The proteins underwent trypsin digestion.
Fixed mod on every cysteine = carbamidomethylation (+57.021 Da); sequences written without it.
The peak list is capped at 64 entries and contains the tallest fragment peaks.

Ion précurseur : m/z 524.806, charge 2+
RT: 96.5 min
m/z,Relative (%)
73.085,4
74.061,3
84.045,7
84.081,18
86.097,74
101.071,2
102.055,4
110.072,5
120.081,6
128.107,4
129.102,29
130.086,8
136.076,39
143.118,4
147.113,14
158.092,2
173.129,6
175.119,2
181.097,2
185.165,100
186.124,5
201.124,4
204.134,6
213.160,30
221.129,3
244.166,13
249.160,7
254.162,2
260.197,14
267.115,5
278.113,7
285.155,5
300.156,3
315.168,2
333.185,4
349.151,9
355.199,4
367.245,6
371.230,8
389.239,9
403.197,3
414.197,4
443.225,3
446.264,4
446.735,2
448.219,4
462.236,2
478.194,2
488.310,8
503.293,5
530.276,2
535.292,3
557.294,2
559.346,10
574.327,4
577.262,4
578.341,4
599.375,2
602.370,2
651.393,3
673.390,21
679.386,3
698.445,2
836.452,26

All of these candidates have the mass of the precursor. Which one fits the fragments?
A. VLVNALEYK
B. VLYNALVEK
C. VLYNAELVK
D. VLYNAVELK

VLYNAVELK, candidate D. Totals of matched b and y ions: 3 for A, 6 for B, 6 for C and 8 for D.

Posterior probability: 99%
Peak labels:
mz,ion
84.045,immonium E-H2O
84.081,immonium K-NH3
86.097,immonium L/I
102.055,immonium E
129.102,y1-H2O
130.086,y1-NH3
136.076,immonium Y
147.113,y1
185.165,a2
213.160,b2
260.197,y2
278.113,internal-YN
285.155,internal-NAV
300.156,internal-AVE
349.151,internal-YNA
371.230,y3-H2O
389.239,y3
414.197,internal-NAVE
448.219,internal-YNAV
462.236,internal-LYNA
488.310,y4
559.346,y5
673.390,y6
836.452,y7